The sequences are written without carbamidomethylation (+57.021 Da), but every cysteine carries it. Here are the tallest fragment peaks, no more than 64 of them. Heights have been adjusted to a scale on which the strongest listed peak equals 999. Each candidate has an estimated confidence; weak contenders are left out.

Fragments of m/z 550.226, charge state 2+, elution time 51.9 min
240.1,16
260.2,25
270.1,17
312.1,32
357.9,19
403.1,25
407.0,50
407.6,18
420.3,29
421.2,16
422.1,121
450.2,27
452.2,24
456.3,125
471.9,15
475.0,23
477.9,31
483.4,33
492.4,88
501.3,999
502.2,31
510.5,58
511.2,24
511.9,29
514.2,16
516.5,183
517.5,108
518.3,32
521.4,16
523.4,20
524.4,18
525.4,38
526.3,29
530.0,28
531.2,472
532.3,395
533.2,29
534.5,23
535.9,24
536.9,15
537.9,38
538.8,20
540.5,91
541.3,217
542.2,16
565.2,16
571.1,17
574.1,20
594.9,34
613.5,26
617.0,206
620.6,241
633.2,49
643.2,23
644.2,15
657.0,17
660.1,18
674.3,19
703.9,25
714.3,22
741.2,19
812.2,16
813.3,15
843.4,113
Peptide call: STVAS(+79.97)MMHR
Reliability: almost certain
Competing matches: nothing close
Modified residues: phosphorylation on S5 | Bonds covered: 2 of 8 | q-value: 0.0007 | Residues whose order the peaks leave open: S1-T2, V3-M7, H8-R9
What each peak is: a3 (260.2); y2 (312.1); y7++ (456.3); precursor-H3PO4++ (501.3); precursor-H2O++ (541.3); y5-H3PO4 (643.2); y6-H3PO4 (714.3)

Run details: organism=Mus musculus. Global hippocampal phosphoproteome profiling of the 5XFAD familial Alzheimer's disease mouse model versus wild-type mice across three ages (three, six and nine months) with equal numbers of males and females. These runs belong to the nine-month time point. Experimental condition: material: hippocampus; time: 9 months of age; extract: TiO2-enriched phosphopeptides. Proteolysis was carried out with trypsin. Peptides were fragmented with CID and the spectra were recorded on LTQ Orbitrap Elite. Expect fragment mass errors of up to 0.5 m/z.